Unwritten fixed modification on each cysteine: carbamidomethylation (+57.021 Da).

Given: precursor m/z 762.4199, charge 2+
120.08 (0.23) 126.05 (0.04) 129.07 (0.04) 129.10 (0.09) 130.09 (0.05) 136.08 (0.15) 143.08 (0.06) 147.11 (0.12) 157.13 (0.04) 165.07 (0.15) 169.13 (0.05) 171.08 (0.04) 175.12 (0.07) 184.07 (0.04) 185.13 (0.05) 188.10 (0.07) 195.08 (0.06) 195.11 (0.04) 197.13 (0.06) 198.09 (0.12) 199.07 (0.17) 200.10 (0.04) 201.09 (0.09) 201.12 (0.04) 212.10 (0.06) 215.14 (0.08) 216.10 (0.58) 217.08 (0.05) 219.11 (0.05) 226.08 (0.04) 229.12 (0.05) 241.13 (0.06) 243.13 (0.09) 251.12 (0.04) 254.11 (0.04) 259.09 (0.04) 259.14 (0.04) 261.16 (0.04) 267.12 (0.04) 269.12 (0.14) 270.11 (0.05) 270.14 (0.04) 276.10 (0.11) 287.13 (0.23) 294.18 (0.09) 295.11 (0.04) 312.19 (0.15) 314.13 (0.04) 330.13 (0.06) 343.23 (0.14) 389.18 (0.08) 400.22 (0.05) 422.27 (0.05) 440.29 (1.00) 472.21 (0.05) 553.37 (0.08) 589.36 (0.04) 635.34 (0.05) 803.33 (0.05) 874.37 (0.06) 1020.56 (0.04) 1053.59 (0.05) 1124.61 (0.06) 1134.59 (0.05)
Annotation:
* 440.29 = y4
* 216.10 = b2
* 287.13 = b3
* 199.07 = b2-17
* 269.12 = b3-18
* 343.23 = y3
* 198.09 = b2-18
* 147.11 = y1
* 294.18 = PPV internal
* 129.10 = y1-18
* 201.09 = AE internal
* 243.13 = EL internal
* 553.37 = y5
* 215.14 = EL-28 internal
* 188.10 = a2
* 1124.61 = y10
* 330.13 = AEE internal
* 197.13 = PV internal
* 1053.59 = y9
* 130.09 = y1-17
* 400.22 = b4
* 185.13 = AI internal
* 270.11 = b3-17
* 169.13 = PV-28 internal
* 422.27 = y4-18
* 195.11 = PP internal
* 259.14 = a3
* 157.13 = AI-28 internal
Top hit: NTAIAEELELPPVK
Conf.: almost certain, 99%
Runners-up: n/a
Modifications: none
Calculated monoisotopic mass: 1522.8243 Da
Precursor error: +0.6 ppm
Share of listed intensity explained: 62%
Bond coverage: 8 of 13
Precursor neutral mass: 1522.825 Da
Order not fixed by the main ion series: N1-T2, E6-E9, P12-V13

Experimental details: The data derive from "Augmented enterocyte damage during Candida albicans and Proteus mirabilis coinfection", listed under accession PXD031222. Species listed for the study: Candida albicans and Proteus mirabilis HI4320. The sample: strain: HI4320; medium: KBM cell culture medium; treatment: none (unconditioned medium); time: 5 h. Digestion of the proteins employed trypsin. Spectrometer: Q Exactive HF.